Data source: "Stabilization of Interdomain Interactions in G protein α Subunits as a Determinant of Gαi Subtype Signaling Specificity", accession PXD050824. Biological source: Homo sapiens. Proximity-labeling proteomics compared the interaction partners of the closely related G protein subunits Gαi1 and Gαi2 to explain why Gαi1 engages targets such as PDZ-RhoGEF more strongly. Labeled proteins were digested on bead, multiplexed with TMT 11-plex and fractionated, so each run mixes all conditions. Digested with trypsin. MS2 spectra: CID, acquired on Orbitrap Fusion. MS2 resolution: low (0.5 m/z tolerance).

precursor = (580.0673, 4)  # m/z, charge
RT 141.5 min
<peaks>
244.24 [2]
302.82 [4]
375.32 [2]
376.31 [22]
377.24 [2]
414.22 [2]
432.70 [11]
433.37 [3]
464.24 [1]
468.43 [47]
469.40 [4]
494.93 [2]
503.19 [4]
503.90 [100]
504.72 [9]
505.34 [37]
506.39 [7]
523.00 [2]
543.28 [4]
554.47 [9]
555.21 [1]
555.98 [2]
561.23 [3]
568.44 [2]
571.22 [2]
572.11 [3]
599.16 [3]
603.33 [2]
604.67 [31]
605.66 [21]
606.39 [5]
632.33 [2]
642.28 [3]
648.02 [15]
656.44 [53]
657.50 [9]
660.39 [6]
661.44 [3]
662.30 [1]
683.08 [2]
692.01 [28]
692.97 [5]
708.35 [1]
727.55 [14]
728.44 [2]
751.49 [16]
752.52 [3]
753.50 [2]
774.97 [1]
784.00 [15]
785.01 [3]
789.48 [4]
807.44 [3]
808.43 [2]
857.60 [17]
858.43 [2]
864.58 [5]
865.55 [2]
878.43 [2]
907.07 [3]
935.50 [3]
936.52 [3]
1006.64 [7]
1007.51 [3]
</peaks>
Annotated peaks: no assignments
Potential peptides: unidentified